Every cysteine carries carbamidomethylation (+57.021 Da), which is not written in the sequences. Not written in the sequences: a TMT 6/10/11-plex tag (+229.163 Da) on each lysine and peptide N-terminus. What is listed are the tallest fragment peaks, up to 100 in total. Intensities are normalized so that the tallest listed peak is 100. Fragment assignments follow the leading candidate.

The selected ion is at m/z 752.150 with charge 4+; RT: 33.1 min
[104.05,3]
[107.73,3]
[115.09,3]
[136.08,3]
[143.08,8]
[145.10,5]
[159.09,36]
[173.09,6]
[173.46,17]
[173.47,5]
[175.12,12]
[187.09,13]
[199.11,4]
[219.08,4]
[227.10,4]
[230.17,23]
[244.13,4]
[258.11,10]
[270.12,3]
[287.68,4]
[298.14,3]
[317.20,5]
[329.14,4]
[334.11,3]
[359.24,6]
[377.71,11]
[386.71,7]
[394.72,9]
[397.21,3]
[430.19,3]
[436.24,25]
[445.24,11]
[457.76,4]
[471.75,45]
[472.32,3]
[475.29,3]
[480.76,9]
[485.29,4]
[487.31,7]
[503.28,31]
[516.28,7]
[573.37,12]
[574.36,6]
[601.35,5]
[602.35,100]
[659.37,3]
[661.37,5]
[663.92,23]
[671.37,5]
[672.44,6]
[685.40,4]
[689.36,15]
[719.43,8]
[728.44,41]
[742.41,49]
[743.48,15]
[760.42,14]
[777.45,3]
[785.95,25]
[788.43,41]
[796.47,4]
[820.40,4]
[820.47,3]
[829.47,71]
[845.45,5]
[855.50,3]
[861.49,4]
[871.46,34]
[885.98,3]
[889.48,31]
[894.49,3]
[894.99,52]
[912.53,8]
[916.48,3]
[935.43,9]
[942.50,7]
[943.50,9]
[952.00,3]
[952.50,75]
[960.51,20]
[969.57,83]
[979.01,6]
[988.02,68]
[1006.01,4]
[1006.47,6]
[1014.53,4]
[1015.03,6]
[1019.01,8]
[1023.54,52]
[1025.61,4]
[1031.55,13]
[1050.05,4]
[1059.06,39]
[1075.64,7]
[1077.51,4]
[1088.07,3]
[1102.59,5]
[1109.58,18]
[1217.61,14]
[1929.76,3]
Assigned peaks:
  175.12 y(1) +R
  359.24 y(3) +AI
  472.32 y(4) +L
  573.37 y(5) +T
  672.44 y(6) +V
  743.48 y(7) +A
  969.57 y(9) +PE
  485.29 y(9)++
  663.92 y(10)++ +K
  728.44 y(11)++ +E
  785.95 y(12)++ +D
  829.47 y(13)++ +S
  894.99 y(14)++ +M
  952.50 y(15)++ +D
  988.02 y(16)++ +A
  1023.54 y(17)++ +A
  1059.06 y(18)++ +A
  1109.58 y(19)++ +T
  317.20 b(1) +S
  503.28 b(2) +W
  602.35 b(3) +V
  788.43 b(4) +W
  889.48 b(5) +T
  960.51 b(6) +A
  1031.55 b(7) +A
  1102.59 b(8) +A
  1217.61 b(9) +D
  1019.01 b(14)++
  719.43 y(11)-H2O++
  820.47 y(13)-H2O++
  885.98 y(14)-H2O++
  943.50 y(15)-H2O++
  979.01 y(16)-H2O++
  1014.53 y(17)-H2O++
  1015.03 y(17)-NH3++
  1050.05 y(18)-H2O++
  871.46 b(5)-H2O
  942.50 b(6)-H2O
  475.29 a(2)
  861.49 a(5)
  115.09 internal AA-CO
  143.08 internal AA
  145.10 internal TA-CO
  173.09 internal TA
  199.11 internal PE-CO
  219.08 internal MS
  227.10 internal PE
  244.13 internal TAA
  258.11 internal AAD
  298.14 internal PEA
  329.14 internal AAAD
  334.11 internal DMS
  397.21 internal PEAV
  487.31 internal EK
  689.36 internal SDEK
  104.05 imm(M)
  159.09 imm(W)
  230.17 intact tag
Hits:
* SWVWTAAADMSDEKPEAVTLAIR (confident, 99%)
Modified residues: only the fixed ones | Formula: C129[13C]8H215N31[15N]2O40S | Monoisotopic mass: 3004.5734 Da | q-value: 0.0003 | Protein match: Ran-specific GTPase-activating protein 1-like protein (CTHT_0026550, G0S6K6) | Residues: 170-192 | Species: Chaetomium thermophilum | Residues the ladder does not order: P15-E16, A21-I22

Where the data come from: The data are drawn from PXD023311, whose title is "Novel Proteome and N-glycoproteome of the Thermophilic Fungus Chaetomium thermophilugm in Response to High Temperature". The biological source of the sample is Thermochaetoides thermophila. Proteolysis: trypsin. Note that the data were acquired on Q Exactive Plus with HCD fragmentation.